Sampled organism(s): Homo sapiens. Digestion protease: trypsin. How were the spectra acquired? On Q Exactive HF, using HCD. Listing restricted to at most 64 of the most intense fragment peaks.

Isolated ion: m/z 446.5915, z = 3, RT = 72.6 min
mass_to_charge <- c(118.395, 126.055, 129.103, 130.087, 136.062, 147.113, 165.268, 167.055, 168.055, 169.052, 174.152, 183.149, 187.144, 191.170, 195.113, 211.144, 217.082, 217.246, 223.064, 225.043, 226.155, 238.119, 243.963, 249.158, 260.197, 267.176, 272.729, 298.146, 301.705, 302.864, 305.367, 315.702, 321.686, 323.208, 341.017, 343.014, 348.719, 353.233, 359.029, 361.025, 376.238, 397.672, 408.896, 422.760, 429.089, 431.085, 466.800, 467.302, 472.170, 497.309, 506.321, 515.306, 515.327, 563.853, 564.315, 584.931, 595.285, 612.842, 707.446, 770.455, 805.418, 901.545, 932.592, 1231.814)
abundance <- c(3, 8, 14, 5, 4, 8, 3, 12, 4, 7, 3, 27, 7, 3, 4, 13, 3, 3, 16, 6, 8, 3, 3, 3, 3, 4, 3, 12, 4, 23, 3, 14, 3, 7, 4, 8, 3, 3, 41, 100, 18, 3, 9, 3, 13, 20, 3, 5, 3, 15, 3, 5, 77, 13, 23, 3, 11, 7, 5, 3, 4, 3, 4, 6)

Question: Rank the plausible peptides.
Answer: LPPPKPLPGT(ph)LK
Confidence: near certain

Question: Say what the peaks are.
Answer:
129.103	y1-H2O
130.087	y1-NH3
147.113	y1
183.149	a2
211.144	b2
249.158	y5-H3PO4++
260.197	y2
267.176	b5++
298.146	y5++
315.702	b6++
323.208	int. PPK
408.896	y11+++
466.800	y9-H3PO4++
497.309	y5-H3PO4
563.853	y11-H3PO4++
564.315	y10++
595.285	y5
612.842	y11++
707.446	y7-H3PO4
805.418	y7
932.592	y9-H3PO4